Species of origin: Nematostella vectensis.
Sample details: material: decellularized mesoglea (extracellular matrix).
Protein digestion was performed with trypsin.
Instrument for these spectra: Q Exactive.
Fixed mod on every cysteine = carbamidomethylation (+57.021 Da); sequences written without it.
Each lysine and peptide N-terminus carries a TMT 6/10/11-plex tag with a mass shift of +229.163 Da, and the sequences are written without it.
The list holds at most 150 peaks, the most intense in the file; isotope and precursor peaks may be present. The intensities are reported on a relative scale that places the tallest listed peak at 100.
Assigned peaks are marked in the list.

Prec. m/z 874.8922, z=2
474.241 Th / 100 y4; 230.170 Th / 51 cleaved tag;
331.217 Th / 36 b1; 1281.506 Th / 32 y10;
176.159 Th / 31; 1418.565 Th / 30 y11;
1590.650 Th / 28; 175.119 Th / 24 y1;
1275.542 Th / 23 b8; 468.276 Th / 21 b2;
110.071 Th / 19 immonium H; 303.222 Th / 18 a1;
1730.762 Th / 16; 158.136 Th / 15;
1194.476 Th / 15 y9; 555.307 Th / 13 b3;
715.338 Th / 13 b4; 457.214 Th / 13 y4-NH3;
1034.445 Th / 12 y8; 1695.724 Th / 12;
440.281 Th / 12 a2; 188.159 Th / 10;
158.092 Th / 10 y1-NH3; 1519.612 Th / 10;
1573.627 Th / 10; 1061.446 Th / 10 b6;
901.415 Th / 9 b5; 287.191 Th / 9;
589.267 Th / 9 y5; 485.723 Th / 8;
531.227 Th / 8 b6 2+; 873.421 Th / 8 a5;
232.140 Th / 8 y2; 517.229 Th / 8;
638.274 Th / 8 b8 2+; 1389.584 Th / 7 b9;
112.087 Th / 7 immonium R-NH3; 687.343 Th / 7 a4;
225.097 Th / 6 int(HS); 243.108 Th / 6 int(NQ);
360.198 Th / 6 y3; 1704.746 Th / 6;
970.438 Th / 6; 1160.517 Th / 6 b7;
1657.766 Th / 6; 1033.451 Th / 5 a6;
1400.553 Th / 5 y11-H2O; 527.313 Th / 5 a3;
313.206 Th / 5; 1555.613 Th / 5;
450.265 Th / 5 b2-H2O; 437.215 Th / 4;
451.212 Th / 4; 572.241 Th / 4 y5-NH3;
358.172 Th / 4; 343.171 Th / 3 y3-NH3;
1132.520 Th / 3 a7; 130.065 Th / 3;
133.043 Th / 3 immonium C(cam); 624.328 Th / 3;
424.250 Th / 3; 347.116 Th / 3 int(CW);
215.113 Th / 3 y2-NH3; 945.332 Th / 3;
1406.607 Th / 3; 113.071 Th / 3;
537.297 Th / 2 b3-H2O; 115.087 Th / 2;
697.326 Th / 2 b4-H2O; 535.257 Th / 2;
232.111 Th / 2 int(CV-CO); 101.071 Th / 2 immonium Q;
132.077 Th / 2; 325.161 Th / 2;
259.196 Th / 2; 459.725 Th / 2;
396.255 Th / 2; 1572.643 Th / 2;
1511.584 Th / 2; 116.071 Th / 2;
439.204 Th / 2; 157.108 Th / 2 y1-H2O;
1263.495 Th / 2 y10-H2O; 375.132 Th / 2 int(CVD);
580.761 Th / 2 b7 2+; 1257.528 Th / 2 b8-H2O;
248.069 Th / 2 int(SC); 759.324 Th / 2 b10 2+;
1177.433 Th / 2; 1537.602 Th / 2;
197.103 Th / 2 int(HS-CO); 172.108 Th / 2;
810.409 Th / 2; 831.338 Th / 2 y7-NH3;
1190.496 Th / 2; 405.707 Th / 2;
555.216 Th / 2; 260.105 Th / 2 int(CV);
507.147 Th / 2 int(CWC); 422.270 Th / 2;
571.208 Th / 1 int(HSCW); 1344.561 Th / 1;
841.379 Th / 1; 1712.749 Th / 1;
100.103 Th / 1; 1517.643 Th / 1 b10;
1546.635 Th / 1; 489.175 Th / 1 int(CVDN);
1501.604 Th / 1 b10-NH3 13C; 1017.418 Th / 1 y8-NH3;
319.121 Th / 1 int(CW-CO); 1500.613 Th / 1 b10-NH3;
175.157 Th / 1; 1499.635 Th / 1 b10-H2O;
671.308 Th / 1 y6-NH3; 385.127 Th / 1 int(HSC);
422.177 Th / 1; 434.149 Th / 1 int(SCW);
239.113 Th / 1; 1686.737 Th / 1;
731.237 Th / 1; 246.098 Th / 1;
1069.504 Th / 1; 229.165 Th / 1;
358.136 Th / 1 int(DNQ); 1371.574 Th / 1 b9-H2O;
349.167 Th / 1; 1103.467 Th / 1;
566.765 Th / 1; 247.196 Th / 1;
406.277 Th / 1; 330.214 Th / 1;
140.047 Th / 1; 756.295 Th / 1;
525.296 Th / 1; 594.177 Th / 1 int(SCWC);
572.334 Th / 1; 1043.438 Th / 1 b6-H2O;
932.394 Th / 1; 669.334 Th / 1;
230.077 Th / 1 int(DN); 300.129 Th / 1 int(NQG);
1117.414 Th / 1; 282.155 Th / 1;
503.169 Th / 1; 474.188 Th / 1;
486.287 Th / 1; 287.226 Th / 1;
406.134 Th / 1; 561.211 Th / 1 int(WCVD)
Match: THSCWCVDNQGR (prob. 0.99)
Mods: only the fixed ones | Formula: C68[13C]4H110N23[15N]O23S2 | Calculated monoisotopic mass: 1747.7722 Da | Share of listed intensity explained: 69% | Bond coverage: 11 of 11 | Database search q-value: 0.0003 | Protein match: Thyroglobulin type-1 domain-containing protein (NEMVEDRAFT_v1g107566, A7S7C0) | Position in protein: 40-51 | Species: Nematostella vectensis | Neutral mass: 1747.770 Da